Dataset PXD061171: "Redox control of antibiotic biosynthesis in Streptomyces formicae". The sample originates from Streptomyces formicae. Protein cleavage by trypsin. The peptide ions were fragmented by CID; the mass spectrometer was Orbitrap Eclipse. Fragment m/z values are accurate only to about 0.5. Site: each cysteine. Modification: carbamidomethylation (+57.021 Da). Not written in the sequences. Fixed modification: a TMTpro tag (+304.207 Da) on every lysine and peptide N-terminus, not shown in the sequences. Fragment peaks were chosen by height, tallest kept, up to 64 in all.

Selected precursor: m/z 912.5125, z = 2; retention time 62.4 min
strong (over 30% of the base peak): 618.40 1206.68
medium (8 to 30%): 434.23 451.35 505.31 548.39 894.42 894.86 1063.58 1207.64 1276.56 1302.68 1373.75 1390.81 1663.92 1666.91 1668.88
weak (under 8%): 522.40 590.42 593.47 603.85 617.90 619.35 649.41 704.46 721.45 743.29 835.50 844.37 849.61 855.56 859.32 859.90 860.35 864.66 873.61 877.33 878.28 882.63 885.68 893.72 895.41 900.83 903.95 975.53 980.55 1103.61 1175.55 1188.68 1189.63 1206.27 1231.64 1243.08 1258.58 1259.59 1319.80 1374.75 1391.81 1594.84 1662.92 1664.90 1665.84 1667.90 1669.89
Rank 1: EAIPEMQQAAK, probability 0.99
Modified residues: only the fixed ones
Theoretical neutral mass: 1823.0108 Da
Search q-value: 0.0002
Source protein: Tellurium resistance protein (KY5_6287, A0A291QIN6)
Position in protein: 48-58
Protein's organism: Streptomyces formicae
Precursor neutral mass: 1823.010 Da
Order not shown by the fragments: P4-E5
Labelled peaks: 434.23 (b1+) | 451.35 (y1+) | 505.31 (b2+) | 522.40 (y2+) | 590.42 (a3+) | 593.47 (y3+) | 603.85 (y8++) | 618.40 (b3+) | 619.35 (b3+ isotope) | 704.46 (y4-NH3+) | 721.45 (y4+) | 844.37 (b5+) | 849.61 (y5+) | 975.53 (b6+) | 980.55 (y6+) | 1103.61 (b7+) | 1188.68 (y8-H2O+) | 1189.63 (y8-NH3+) | 1206.68 (y8+) | 1207.64 (y8+ isotope) | 1231.64 (b8+) | 1302.68 (b9+) | 1319.80 (y9+) | 1373.75 (b10+) | 1374.75 (b10+ isotope) | 1390.81 (y10+) | 1391.81 (y10+ isotope)